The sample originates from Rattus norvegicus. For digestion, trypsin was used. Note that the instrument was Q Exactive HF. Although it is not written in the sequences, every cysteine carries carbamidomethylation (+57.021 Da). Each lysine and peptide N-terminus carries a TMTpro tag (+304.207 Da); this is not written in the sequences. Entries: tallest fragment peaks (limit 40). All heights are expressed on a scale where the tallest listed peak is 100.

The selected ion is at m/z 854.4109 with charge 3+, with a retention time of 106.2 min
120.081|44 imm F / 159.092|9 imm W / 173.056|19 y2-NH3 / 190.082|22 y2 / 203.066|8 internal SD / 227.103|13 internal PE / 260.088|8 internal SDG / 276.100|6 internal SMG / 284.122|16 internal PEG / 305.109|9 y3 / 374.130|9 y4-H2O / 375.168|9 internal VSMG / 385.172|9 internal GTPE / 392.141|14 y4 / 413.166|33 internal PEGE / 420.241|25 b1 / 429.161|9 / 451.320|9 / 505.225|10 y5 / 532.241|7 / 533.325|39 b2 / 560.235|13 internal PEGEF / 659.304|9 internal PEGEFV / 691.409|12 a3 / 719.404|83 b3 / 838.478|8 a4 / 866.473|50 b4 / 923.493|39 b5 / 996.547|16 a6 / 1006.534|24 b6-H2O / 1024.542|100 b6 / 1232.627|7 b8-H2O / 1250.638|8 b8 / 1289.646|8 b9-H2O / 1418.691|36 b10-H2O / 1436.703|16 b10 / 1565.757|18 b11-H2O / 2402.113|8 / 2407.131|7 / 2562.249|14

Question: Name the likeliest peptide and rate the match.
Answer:
* DIWFGTPEGEFVSMGVISDGN | 99%